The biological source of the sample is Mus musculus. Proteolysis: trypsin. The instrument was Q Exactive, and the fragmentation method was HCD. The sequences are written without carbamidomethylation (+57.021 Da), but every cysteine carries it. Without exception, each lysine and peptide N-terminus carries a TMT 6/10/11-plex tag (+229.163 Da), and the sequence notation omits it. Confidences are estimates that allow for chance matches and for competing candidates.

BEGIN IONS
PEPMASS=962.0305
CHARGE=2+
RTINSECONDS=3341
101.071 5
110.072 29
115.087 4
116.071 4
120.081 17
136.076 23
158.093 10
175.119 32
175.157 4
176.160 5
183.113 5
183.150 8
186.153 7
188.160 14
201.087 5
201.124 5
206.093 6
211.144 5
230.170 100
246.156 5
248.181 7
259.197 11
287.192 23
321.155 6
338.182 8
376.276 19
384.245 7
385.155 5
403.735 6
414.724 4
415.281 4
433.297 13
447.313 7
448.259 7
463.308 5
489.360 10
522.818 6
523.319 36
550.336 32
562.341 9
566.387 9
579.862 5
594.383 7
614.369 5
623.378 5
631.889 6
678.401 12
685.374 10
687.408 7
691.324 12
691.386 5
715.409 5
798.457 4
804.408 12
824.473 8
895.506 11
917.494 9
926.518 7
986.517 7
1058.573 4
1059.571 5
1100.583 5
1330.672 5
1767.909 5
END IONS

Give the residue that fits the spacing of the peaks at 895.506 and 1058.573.
Subtraction gives 163.067, which matches the residue mass of tyrosine (Y) (163.063).

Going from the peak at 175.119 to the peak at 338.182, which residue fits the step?
Spacing 163.063 -> tyrosine (Y), residue mass 163.063.

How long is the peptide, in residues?
Residues: 15.

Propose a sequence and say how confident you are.
GPPITEAYVTDVLYR
How sure: 99%
Lower-ranked matches: -

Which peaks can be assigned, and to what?
175.12 is y1+; 338.18 is y2+; 550.34 is y4+; 287.19 is b1+; 384.25 is b2+; 594.38 is b4+; 824.47 is b6+; 895.51 is b7+; 1058.57 is b8+; 158.09 is y1-NH3+; 321.16 is y2-NH3+; 259.20 is a1+; 566.39 is a4+; 136.08 is imm. Y; 230.17 is tag ion; 1059.57 is b8+ M+1

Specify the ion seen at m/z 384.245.
That peak, m/z 384.245, is b2+: the first 2 residues (GP), charge 1+.